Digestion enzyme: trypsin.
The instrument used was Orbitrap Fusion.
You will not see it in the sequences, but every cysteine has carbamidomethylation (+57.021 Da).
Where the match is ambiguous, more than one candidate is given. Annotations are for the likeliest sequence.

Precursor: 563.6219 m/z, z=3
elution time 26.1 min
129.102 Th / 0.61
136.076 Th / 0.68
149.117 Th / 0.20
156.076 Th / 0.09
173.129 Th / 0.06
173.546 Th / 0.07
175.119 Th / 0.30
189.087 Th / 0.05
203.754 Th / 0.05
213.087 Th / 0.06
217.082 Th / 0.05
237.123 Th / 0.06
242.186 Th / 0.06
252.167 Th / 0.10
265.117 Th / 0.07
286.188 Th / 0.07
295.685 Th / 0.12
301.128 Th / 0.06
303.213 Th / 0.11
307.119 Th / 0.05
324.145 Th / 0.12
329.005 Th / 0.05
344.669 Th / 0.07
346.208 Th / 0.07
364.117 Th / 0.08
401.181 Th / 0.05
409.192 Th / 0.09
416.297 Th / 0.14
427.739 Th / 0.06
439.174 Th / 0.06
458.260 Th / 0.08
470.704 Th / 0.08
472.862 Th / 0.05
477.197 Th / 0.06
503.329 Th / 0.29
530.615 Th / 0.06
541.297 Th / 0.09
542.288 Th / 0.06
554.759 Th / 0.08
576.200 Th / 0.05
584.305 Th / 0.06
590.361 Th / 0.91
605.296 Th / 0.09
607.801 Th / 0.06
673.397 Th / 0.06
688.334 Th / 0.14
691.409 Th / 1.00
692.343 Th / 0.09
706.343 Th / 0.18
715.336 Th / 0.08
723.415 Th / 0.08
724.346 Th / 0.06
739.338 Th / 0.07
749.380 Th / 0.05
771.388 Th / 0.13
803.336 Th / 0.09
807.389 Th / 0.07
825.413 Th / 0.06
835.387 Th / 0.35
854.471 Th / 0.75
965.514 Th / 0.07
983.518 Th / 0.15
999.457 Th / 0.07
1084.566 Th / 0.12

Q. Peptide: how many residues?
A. 14 residues in total.

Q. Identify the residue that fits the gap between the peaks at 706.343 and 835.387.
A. The separation is 129.044, consistent with glutamate (E) at residue mass 129.043.

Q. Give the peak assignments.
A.
ion	m/z
y(1)	175.119
y(2)	303.213
y(3)	416.297
y(4)	503.329
y(4)²⁺	252.167
y(5)	590.361
y(5)²⁺	295.685
y(6)	691.409
y(6)²⁺	346.208
y(7)	854.471
y(7)²⁺	427.739
y(8)	983.518
y(9)	1084.566
y(12)²⁺	724.346
b(2)	242.186
b(4)	458.260
b(5)	605.296
b(6)	706.343
b(7)	835.387
y(2)-NH3	286.188
y(6)-H2O	673.397
y(8)-H2O	965.514
y(12)-CH4SO²⁺	692.343
y(12)-H2O²⁺	715.336
b(5)-CH4SO	541.297
b(6)-H2O	688.334
b(6)-H2O²⁺	344.669
b(7)-CH4SO	771.388
b(7)-H2O²⁺	409.192
a(7)	807.389
prec-CH4SO³⁺	542.288
int. TS	189.087
int. SE	217.082
int. YT-CO	237.123
int. YT	265.117
int. SEM[Oxidation]	364.117
int. LSEM[Oxidation]	477.197
imm Y	136.076

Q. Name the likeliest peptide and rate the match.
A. {"KLSEM[Oxidation]TEYTSSLKR": "99%"}

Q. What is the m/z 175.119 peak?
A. m/z 175.119, ion y(1), the last residue (R), charge 1+.

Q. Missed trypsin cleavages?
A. Cleavage was missed after K1 and K13, for a total of 2.

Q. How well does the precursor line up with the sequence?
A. The calculated value is m/z 563.6223, and the resulting error is -0.7 ppm.